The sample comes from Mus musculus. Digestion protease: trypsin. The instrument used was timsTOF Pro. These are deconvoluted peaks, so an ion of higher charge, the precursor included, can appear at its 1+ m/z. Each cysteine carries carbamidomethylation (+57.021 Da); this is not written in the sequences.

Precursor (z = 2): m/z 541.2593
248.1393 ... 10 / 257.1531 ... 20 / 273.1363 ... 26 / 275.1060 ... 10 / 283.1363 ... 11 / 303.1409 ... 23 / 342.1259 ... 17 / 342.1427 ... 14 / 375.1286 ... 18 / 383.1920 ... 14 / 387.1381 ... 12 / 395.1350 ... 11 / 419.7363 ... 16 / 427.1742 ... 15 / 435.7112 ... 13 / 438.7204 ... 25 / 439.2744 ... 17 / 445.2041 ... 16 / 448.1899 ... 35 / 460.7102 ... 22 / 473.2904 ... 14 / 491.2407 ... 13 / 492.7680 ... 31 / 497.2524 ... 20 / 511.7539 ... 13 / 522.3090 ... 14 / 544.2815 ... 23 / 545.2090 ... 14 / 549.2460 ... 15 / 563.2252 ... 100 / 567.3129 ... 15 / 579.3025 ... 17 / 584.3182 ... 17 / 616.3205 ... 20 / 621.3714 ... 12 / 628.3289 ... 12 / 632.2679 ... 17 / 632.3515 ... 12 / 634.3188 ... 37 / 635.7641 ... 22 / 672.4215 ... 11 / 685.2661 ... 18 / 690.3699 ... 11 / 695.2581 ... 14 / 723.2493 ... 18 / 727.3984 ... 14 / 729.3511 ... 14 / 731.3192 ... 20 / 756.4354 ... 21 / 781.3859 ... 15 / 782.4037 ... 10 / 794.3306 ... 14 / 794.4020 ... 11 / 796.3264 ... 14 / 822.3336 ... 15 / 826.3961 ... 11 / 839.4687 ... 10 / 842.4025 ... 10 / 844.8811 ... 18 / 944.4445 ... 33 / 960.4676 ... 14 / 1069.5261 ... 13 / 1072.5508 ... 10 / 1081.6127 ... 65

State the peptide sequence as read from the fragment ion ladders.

In neutral form, the 2+ precursor at m/z 541.2593 has a mass of 1080.504 Da.

Series: y; read from: C-terminus; start: water plus a proton (19.018):
y? 634.3188: +615.3010 = a gap that this step does not resolve
y? 781.3859: +147.0671 = F
y? 944.4445: +163.0586 = Y
Last y -> MH+ (whole peptide): 137.07 = H

Stepping through the b ions from the N-terminus, beginning from a proton (1.007):
b? 448.1899: +447.1826 = a gap that this step does not resolve
b? 563.2252: +115.0353 = D
b? 723.2493: +160.0241 = C(+57.02)
b? 822.3336: +99.0843 = V
What remains between the final b ion and the whole peptide (MH+, less water)? 241.17 = a gap, perhaps K + L/I

Together the steps give HYFDCV(241.17 Da), with each open stretch written as its mass.

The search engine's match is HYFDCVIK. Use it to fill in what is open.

241.17 Da is IK, whose residues add up to 241.179.
The peptide's calculated mass is 1080.506 Da.

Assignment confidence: near certain
What each peak is: 634.3188 = y_5; 781.3859 = y_6; 944.4445 = y_7; 448.1899 = b_3; 563.2252 = b_4; 723.2493 = b_5; 822.3336 = b_6; 616.3205 = y_5-H2O; 545.2090 = b_4-H2O; 273.1363 = a_2; 695.2581 = a_5; 375.1286 = internal-DCV